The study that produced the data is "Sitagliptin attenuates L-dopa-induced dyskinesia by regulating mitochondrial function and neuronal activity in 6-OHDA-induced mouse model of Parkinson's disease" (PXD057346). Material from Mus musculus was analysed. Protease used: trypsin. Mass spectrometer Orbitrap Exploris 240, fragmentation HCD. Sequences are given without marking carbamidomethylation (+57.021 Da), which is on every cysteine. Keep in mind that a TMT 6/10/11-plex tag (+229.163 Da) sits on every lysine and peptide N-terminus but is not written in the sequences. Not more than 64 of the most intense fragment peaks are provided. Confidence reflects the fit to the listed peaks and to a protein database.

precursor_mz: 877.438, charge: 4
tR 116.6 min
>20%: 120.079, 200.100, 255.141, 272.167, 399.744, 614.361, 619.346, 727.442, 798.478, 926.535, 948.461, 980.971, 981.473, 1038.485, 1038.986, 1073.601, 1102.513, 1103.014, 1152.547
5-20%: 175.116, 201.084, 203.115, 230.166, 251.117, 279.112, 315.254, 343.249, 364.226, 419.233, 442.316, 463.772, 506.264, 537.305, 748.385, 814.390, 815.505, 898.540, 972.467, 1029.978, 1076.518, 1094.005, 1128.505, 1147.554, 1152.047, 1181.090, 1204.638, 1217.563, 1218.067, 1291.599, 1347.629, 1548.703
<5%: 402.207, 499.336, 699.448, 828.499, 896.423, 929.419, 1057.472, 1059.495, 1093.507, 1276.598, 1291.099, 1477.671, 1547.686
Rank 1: IVGDLAQFMVQN[+0.9840]GLSRAEAEAQAEELSFPR [good]
Share of listed intensity explained: 90%; Observed mass: 3505.723 Da; Order not shown by the fragments: G13-E18, A23-E24
Interpreted peaks:
- immonium F, 120.079
- y1, 175.116
- int. AQ, 200.100
- int. AE, 201.084
- whole tag, 230.166
- int. FM-CO, 251.117
- y2-NH3, 255.141
- y2, 272.167
- int. FM, 279.112
- a1, 315.254
- b1, 343.249
- y3-NH3, 402.207
- y3, 419.233
- b2, 442.316
- b3, 499.336
- y4, 506.264
- b4, 614.361
- y5, 619.346
- a5, 699.448
- b5, 727.442
- y6, 748.385
- b6, 798.478
- a7, 898.540
- b7, 926.535
- y8, 948.461
- y18-NH3++, 972.467
- y18++, 980.971
- y18++ 13C, 981.473
- y19-NH3++, 1029.978
- y19++, 1038.485
- y19++ 13C, 1038.986
- y9-NH3, 1059.495
- b8, 1073.601
- y9, 1076.518
- y20-H2O++, 1093.507
- y20-NH3++, 1094.005
- y20++, 1102.513
- y20++ 13C, 1103.014
- y10, 1147.554
- y21++, 1152.047
- y21++ 13C, 1152.547
- b9, 1204.638
- y22++, 1217.563
- y22++ 13C, 1218.067
- y11, 1276.598
- y23++, 1291.099
- y23++ 13C, 1291.599
- y12, 1347.629